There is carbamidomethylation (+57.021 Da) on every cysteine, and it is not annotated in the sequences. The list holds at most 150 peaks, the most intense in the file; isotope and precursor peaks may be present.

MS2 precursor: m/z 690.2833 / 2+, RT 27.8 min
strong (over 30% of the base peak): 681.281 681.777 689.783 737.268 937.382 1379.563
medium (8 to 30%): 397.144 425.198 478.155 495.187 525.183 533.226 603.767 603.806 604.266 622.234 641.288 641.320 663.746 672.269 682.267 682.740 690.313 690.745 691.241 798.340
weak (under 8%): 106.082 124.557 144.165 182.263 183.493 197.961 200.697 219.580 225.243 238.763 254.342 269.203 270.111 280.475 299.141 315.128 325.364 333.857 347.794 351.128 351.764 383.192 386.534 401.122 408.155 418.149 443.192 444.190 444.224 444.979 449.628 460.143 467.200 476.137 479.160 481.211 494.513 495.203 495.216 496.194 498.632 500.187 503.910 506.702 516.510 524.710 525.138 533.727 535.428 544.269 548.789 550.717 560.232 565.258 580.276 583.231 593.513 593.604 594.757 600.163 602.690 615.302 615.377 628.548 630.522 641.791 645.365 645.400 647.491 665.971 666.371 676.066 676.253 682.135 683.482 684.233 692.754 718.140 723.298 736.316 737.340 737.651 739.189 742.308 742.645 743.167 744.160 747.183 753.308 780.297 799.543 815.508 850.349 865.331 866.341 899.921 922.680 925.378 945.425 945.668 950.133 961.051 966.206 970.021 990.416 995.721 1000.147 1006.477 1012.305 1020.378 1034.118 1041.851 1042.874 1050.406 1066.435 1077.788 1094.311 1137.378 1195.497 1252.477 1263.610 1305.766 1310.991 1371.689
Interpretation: QGEQSLDGFY[Phospho]R
Posterior probability: 99%
Formula: C56H83N16O23P; Calculated monoisotopic mass: 1378.5555 Da; Error: -2.5 ppm; Backbone bonds with an ion: 6 of 10; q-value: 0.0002; From protein: F-box only protein 9 (FBXO9, Q9UK97); Position in protein: 279-289; Residues whose order the peaks leave open: Q1-E3, G8-F9, Y10-R11
Marked peaks: b3 315.128, y2-NH3 401.122, y2 418.149, b4 443.192, y8-NH3²⁺ 524.710, y8²⁺ 533.226, y8²⁺ isotope 533.727, y4 622.234, prec-H3PO4²⁺ 641.288, prec-H3PO4²⁺ isotope 641.791, prec-H2O²⁺ 681.281, prec-H2O²⁺ isotope 681.777, y5 737.268, b8-NH3 798.340, y6 850.349, y7 937.382, prec 1379.563

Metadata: Sample from Homo sapiens. Sample conditions: strain: HEK293T; material: cell lysate; extract: TiO2 phosphopeptide enrichment. Protein cleavage by trypsin.